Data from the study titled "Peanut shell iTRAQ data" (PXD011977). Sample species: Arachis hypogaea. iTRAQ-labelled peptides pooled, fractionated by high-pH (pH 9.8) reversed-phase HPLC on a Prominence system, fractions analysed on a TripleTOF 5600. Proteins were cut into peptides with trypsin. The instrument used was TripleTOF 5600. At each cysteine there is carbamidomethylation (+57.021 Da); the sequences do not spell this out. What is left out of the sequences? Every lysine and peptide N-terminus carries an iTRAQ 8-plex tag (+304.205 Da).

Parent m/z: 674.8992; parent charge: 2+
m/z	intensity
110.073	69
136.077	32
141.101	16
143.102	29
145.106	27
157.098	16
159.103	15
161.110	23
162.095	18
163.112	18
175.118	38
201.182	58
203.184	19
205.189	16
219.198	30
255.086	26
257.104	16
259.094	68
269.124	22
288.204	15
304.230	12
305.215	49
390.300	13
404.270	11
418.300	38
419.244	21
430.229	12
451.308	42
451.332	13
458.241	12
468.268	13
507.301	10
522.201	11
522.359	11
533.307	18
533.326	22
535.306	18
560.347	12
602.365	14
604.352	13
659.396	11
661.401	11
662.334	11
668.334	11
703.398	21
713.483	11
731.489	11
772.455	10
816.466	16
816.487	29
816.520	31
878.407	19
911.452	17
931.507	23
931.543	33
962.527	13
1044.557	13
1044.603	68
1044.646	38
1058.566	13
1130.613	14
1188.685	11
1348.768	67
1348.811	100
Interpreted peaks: 175.118 = y1+, 602.365 = y5+, 703.398 = y6+, 816.487 = y7+, 931.507 = y8+, 418.300 = b1+, 533.326 = b2+, 962.527 = b6+, 816.466 = b5-H2O+, 390.300 = a1+, 1348.811 = p+
Candidates:
1. IDLTSQIVR, probable
Mods: only the fixed ones
Elemental formula: C52[13C]7H105N16[15N]O18
Precursor mass error: -14.1 ppm
Share of listed intensity explained: 21%
Bond coverage: 6 of 8
Order not shown by the fragments: S5-Q6, I7-V8